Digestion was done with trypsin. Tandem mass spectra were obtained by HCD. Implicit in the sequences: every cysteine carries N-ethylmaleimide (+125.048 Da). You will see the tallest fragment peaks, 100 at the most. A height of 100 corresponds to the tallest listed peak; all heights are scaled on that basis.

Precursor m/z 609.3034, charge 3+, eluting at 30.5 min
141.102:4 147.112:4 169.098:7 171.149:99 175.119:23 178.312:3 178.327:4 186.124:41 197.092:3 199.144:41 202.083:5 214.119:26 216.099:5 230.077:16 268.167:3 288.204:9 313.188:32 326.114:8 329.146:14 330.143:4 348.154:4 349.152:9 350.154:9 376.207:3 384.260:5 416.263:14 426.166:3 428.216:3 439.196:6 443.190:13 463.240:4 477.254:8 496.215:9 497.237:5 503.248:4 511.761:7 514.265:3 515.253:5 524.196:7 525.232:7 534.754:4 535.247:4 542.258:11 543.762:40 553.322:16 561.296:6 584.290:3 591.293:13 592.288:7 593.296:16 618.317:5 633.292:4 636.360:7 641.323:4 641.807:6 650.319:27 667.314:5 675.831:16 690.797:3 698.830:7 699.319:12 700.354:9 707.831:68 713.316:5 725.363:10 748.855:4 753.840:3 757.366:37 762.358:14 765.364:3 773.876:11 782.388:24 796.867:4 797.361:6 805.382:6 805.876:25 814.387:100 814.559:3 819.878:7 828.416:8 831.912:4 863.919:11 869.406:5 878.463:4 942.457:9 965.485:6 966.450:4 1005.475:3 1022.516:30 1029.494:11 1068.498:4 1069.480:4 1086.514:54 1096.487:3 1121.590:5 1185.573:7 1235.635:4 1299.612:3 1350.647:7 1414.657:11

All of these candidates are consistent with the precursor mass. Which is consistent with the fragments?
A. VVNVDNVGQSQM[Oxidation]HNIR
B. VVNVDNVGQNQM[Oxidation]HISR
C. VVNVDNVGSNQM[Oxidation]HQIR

C

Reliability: near certain, 99%
Assigned peaks:
mz,ion
171.15,a2
175.12,y1
186.12,internal VN-CO
199.14,b2
202.08,internal SN
214.12,internal VN
230.08,internal DN
288.20,y2
313.19,b3
329.15,internal NVD
330.14,internal SNQ
416.26,y3
428.22,internal VNVD
443.19,internal NVDN
511.76,y9-CH4SO++
515.25,y8++
534.75,y9-H2O++
535.25,y9-NH3++
543.76,y9++
553.32,y4
561.30,y10-CH4SO++
584.29,y10-H2O++
593.30,y10++
618.32,y11-CH4SO++
636.36,y5-CH4SO
641.32,b6
641.81,y11-NH3++
650.32,y11++
675.83,y12-CH4SO++
698.83,y12-H2O++
699.32,y12-NH3++
700.35,y5
707.83,y12++
725.36,y13-CH4SO++
748.86,y13-NH3++
757.37,y13++
782.39,y14-CH4SO++
805.38,y14-H2O++
805.88,y14-NH3++
814.39,y14++
828.42,y6
863.92,y15++
878.46,y7-CH4SO
942.46,y7
1022.52,y9-CH4SO
1029.49,y8
1068.50,y9-H2O
1069.48,y9-NH3
1086.51,y9
1121.59,y10-CH4SO
1185.57,y10
1235.64,y11-CH4SO
1299.61,y11
1350.65,y12-CH4SO
1414.66,y12